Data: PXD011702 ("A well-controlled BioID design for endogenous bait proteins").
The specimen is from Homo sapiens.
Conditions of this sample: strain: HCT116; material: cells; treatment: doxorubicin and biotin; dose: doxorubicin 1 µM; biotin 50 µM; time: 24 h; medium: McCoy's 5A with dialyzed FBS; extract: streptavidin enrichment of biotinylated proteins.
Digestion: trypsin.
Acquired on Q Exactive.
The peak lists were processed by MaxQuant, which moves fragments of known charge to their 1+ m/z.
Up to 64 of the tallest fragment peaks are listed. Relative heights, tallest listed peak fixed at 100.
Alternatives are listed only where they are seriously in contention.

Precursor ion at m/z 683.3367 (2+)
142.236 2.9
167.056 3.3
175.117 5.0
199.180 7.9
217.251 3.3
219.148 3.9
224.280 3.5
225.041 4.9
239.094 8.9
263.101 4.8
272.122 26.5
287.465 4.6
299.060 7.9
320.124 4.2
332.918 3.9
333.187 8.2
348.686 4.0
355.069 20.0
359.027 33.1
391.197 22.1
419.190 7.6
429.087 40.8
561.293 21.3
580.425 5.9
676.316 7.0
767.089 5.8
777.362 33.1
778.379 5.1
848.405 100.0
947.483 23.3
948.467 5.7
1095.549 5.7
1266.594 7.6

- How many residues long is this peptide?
  Residues: 13.

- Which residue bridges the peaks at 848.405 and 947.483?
  With a residue mass of 99.068, valine (V) matches the gap of 99.078.

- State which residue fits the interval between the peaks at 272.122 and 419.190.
  The gap is 147.068, which matches phenylalanine (F), residue mass 147.068.

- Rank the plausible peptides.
  VGDFVATDLDTGR
How sure: 0.99
Other contenders: none

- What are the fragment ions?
  848.41 is y8; 777.36 is y7; 272.12 is b3; 947.48 is y9; 391.20 is a4; 561.29 is y5; 333.19 is y3; 419.19 is b4; 1266.59 is y12; 676.32 is y6; 175.12 is y1; 263.10 is DF internal; 320.12 is GDF internal

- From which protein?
  Desmoglein-1 (DSG1, Q02413), residues 404 to 416.

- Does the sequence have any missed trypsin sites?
  Missed sites: 0.